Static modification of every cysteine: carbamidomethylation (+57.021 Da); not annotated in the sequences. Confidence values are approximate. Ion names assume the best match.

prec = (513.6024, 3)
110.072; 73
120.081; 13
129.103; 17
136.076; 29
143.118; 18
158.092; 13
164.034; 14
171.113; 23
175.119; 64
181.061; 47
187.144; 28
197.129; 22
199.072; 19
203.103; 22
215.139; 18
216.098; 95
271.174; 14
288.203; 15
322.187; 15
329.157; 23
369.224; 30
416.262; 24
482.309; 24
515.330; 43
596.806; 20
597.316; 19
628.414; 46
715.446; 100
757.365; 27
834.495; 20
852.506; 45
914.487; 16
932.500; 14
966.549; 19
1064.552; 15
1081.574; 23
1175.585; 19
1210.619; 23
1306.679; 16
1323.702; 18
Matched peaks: 175.119 -> y1 +R, 288.203 -> y2 +L, 416.262 -> y3 +Q, 515.330 -> y4 +V, 628.414 -> y5 +I, 715.446 -> y6 +S, 852.506 -> y7 +H, 966.549 -> y8 +N, 1081.574 -> y9 +D, 1210.619 -> y10 +E, 1323.702 -> y11 +I, 216.098 -> b2 +SQ, 158.092 -> y1-NH3, 271.174 -> y2-NH3, 834.495 -> y7-H2O, 1064.552 -> y9-NH3, 596.806 -> y10-H2O++, 1306.679 -> y11-NH3, 199.072 -> b2-NH3, 110.072 -> H immonium
Best match: SQIEDNHSIVQLR, very high, 99%
Modifications: none | Theoretical neutral mass: 1537.7849 Da | Precursor mass error: +0.3 ppm | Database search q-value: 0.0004 | Measured neutral mass: 1537.785 Da | Order taken from the database: S1-Q2

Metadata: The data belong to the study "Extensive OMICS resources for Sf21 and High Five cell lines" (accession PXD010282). Organisms in this study: Spodoptera frugiperda and Trichoplusia ni. Recorded for this sample: strain: Sf21; material: cells; extract: tryptic peptides, high pH reversed-phase prefractionated; method: MaxQuant Andromeda peak list, HCD FTMS. Cleaved with trypsin. Peaks come from MaxQuant's processed lists, in which most multiply charged fragments are given as 1+.